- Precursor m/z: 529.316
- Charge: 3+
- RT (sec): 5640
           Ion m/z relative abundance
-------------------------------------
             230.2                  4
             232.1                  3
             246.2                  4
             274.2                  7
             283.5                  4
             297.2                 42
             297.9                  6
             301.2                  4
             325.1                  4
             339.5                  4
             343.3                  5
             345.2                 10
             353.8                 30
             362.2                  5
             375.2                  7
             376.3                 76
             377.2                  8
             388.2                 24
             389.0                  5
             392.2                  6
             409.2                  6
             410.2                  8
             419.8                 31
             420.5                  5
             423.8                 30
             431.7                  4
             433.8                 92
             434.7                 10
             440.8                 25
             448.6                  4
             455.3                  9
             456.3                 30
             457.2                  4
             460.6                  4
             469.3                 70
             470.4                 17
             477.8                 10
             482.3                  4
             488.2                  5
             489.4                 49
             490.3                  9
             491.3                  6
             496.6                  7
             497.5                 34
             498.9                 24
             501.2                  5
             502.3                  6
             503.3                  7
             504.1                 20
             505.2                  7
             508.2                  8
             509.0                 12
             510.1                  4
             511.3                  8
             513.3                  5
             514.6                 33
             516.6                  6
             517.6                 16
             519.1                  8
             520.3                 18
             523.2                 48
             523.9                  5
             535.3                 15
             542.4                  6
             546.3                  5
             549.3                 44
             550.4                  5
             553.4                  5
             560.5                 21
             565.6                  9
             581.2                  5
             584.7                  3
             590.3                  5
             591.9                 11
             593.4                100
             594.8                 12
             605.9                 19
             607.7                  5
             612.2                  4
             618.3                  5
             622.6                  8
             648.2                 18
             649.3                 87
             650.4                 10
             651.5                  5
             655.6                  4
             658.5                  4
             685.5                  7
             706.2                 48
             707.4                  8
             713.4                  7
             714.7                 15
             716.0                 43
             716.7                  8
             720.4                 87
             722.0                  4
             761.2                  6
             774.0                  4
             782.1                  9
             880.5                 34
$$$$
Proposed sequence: (+229.16)-ILHLC(+57.02)AC(+57.02)LK(+229.16)
Assignment confidence: 0.99
Other contenders: none in contention
PTMs: a TMT 6/10/11-plex tag on the N-terminus, carbamidomethylation on C5, carbamidomethylation on C7 and a TMT 6/10/11-plex tag on K9
Formula: C65[13C]8H126N16[15N]2O16S2
Theoretical neutral mass: 1584.9250 Da
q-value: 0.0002
Observed mass: 1584.926 Da
Assigned peaks:
593.4 → b3
433.8 → b5++
649.3 → y3
720.4 → y4
376.3 → y1
469.3 → b6++
489.4 → y2
523.2 → precursor-H2O+++
549.3 → b7++
297.2 → b3++
880.5 → y5
497.5 → y6++
456.3 → b2
353.8 → b4++
440.8 → y5++
605.9 → b8++
650.4 → y3 isotope
490.3 → y2 isotope
377.2 → y1 isotope
343.3 → b1
457.2 → b2 isotope

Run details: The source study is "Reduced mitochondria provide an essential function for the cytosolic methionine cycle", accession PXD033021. Origin (species): Paratrimastix pyriformis. Sample conditions: material: cells; tmt channels: differential centrifugation subcellular fractions (LOPIT). Enzymatic digestion was performed using trypsin. Peptides were fragmented with CID and the spectra were recorded on Orbitrap Fusion. Fragment masses are of low resolution, good to about 0.5 m/z.